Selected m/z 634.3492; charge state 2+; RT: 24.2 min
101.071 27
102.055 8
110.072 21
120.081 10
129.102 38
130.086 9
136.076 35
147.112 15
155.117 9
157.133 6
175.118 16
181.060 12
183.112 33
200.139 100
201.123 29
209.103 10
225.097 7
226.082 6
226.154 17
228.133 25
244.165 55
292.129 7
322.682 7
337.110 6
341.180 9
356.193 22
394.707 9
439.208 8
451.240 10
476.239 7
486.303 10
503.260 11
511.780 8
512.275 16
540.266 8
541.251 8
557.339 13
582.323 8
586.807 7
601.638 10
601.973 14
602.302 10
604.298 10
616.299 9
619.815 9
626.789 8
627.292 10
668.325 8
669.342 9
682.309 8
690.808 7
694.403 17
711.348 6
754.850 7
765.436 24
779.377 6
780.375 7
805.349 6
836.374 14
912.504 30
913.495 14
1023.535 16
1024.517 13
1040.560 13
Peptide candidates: {"NIQFAHANKPK": "99%"}
Modified residues: none
Chemical formula: C57H90N18O15
Calculated mass: 1266.6833 Da
Precursor error: +0.4 ppm
Intensity explained: 54%
Bond coverage: 8 of 10
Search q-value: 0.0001
Neutral mass: 1266.684 Da
Explained peaks: {"101.071": "Q immonium", "110.072": "H immonium", "120.081": "F immonium", "129.102": "y1-H2O", "130.086": "y1-NH3", "147.112": "y1", "200.139": "a2", "209.103": "int(AH)", "226.154": "y2-H2O", "228.133": "b2", "244.165": "y2", "356.193": "b3", "451.240": "int(HANK)", "486.303": "y4", "503.260": "b4", "512.275": "y9-NH3^2+", "557.339": "y5", "694.403": "y6", "711.348": "b6", "765.436": "y7", "912.504": "y8", "1023.535": "y9-NH3", "1040.560": "y9"}

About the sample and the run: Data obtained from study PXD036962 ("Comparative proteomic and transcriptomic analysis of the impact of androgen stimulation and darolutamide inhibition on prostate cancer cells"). The sample is from Homo sapiens. Androgen-sensitive VCaP prostate cancer cells were stimulated with the synthetic androgen R1881 and treated with the AR antagonist darolutamide, and profiled by label-free proteomics at two time points. The study compares protein responses with transcript responses to androgen stimulation and AR inhibition. Conditions of this sample: strain: VCaP; material: prostate cancer cell line. The protease here was trypsin. Instrument: Q Exactive Plus; fragmentation: HCD.